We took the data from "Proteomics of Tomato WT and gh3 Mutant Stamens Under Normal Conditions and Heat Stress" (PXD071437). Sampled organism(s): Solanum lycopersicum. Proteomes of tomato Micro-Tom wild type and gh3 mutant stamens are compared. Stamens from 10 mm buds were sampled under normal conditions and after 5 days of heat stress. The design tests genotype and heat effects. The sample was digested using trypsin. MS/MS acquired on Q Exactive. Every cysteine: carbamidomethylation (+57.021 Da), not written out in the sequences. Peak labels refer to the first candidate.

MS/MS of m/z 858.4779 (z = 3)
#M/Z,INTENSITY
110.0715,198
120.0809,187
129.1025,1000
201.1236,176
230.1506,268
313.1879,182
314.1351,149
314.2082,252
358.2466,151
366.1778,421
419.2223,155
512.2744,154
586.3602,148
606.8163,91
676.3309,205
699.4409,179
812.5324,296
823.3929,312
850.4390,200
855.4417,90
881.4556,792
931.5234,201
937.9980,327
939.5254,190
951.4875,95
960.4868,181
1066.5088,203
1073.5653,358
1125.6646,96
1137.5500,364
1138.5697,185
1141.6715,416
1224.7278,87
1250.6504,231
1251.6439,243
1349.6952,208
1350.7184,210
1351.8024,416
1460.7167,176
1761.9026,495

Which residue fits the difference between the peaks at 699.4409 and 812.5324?
They sit 113.0915 apart, and that matches leucine or isoleucine (L/I) (residue mass 113.0841).

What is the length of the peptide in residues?
Residue count: 25.

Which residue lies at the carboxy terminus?
Lysine (K).

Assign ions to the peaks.
m/z 419.2223: y4
m/z 676.3309: y7
m/z 823.3929: y8
m/z 951.4875: y9
m/z 1066.5088: y10
m/z 1137.5500: y11
m/z 1250.6504: y12
m/z 1349.6952: y13
m/z 1761.9026: y17
m/z 881.4556: y17++
m/z 937.9980: y18++
m/z 230.1506: b2
m/z 586.3602: b6
m/z 699.4409: b7
m/z 812.5324: b8
m/z 1125.6646: b11
m/z 1224.7278: b12
m/z 129.1025: y1-H2O
m/z 201.1236: internal-SL
m/z 314.1351: internal-PTD
m/z 314.2082: internal-SLL
m/z 512.2744: internal-PTDVV
m/z 120.0809: immonium F
m/z 1251.6439: y12 isotope

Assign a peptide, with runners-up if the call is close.
TKGVSLLLPTDVVIADKFAADANSK (0.99)

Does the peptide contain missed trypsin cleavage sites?
Missed after K2 and K17; count 2.

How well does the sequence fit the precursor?
Computed m/z 858.4777, giving +0.3 ppm error.

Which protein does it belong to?
Phosphoglycerate kinase (A0A3Q7HGJ9), residues 742 to 766.

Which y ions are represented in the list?
y4, y7, y8, y9, y10, y11, y12, y13, y17 and y18.